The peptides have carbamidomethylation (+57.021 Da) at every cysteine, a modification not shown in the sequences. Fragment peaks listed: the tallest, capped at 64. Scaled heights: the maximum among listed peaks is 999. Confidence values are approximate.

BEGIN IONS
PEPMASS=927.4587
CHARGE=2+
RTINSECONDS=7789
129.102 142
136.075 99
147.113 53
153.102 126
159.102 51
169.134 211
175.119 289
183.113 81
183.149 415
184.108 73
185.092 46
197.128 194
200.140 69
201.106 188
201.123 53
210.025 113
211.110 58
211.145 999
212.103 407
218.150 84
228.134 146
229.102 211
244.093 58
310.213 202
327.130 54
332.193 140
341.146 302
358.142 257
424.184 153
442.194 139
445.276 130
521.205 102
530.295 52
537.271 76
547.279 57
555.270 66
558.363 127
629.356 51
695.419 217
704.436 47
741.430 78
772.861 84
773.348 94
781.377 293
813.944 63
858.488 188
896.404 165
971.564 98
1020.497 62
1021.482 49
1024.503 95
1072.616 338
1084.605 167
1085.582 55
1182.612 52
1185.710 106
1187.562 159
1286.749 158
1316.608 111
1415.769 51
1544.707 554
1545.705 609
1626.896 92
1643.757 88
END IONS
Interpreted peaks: {"Imm-Y": 136.075, "y1": 175.119, "a2": 183.149, "b2": 211.145, "b3": 310.213, "PME internal": 358.142, "PMEY internal": 521.205, "b9++": 537.271, "y3": 547.279, "y11++": 772.861, "y5": 781.377, "y6": 896.404, "y7": 1024.503, "y8": 1187.562, "y9": 1316.608, "y11": 1544.707, "y11 13C": 1545.705, "y12": 1643.757}
Proposed sequence: IPVPMEYKDAYWWR - 99%
Mods: none; Formula: C90H124N20O21S; Mass error: +3.1 ppm; Bond coverage: 9 of 13; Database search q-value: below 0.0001; Protein match: Uncharacterized protein (LtaPh_3307201, A0A640KRR6); Taxon: Leishmania tarentolae; Measured neutral mass: 1852.903 Da; Order not fixed by the main ion series: I1-P2, P4-M5, A10-Y11

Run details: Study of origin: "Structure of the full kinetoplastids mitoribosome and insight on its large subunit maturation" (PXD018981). The study covers Leishmania tarentolae and Trypanosoma cruzi cruzi. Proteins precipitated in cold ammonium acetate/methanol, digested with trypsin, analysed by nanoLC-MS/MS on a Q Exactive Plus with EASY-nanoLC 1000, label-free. The proteins underwent trypsin digestion.